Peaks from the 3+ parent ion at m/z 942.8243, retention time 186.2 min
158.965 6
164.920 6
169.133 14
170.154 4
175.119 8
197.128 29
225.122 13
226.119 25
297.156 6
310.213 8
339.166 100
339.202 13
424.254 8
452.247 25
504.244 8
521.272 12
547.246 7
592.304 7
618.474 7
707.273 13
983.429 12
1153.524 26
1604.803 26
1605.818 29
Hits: {"[Gln->pyro-Glu]-QLNLSAMPVLTAPQLIGLYIC[Carbamidomethyl]EENR": 0.90}
Chemical formula: C125H204N32O38S2; Monoisotopic mass: 2825.4456 Da; Precursor error: +1.9 ppm; Share of listed intensity explained: 89%; Cleavages seen: 9 of 24; From protein: Nuclear pore complex protein Nup133 (NUP133, Q8WUM0); Species: Homo sapiens
Assignments:
158.965 6 unknown
164.920 6 unknown
169.133 14 unknown
170.154 4 unknown
175.119 8 y1
197.128 29 a2
225.122 13 b2
226.119 25 PQ internal
297.156 6 APQ internal
310.213 8 PVL internal
339.166 100 b3
339.202 13 PQL internal
424.254 8 a4
452.247 25 b4
504.244 8 unknown
521.272 12 b5-H2O
547.246 7 y4
592.304 7 b6-H2O
618.474 7 unknown
707.273 13 y5
983.429 12 y7
1153.524 26 y9
1604.803 26 y13
1605.818 29 y13 isotope

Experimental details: Taxonomy: Homo sapiens. Sample details: strain: HEK-293; material: cells. Proteolysis: trypsin. Frag. method: HCD.